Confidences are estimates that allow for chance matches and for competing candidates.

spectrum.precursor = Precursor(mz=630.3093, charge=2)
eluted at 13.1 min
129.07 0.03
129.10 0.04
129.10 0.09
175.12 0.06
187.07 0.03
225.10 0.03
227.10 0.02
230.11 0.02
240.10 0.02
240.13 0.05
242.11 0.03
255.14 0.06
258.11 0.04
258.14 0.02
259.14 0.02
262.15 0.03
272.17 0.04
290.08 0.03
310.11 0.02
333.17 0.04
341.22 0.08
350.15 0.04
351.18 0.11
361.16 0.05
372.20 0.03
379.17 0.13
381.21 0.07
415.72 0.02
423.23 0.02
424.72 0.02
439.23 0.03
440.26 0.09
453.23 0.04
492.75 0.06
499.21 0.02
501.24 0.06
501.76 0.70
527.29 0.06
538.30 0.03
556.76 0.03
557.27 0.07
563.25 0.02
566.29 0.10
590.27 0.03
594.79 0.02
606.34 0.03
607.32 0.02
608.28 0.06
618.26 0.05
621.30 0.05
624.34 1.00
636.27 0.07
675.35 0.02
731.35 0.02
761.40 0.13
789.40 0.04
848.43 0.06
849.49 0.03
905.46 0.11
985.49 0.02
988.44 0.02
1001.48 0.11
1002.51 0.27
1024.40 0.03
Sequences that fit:
1. AGEPGSHPSPAPR	near certain
Modified residues: none
Precursor error: -1.1 ppm
Source protein: FERM, ARHGEF and pleckstrin domain-containing protein 1 (FARP1, Q9Y4F1)
Protein positions: 419-431
Taxon: Homo sapiens
Observed mass: 1258.604 Da
Peak labels:
mz,ion
175.12,y1
272.17,y2
440.26,y4
527.29,y5
624.34,y6
761.40,y7
381.21,y7^2
848.43,y8
424.72,y8^2
905.46,y9
453.23,y9^2
1002.51,y10
501.76,y10^2
594.79,y12^2
129.07,b2
258.11,b3
499.21,b6
636.27,b7
988.44,b11
255.14,y2-NH3
423.23,y4-NH3
606.34,y6-H2O
607.32,y6-NH3
372.20,y7-H2O^2
415.72,y8-H2O^2
985.49,y10-NH3
492.75,y10-H2O^2
557.27,y11-H2O^2
240.10,b3-H2O
618.26,b7-H2O
230.11,a3
608.28,a7
621.30,p-H2O^2
187.07,int. GE
225.10,int. SH
227.10,int. EP
242.11,int. PGS
379.17,int. PGSH
563.25,int. PGSHPS

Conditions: The sample is from Homo sapiens. The sample: clinical group: histologically normal; time: fetal; material: gut; extract: basic reversed-phase peptide fractionation; method: basic reversed-phase fractionation, LTQ Orbitrap Elite; fraction: 07. Fragmentation mode: HCD.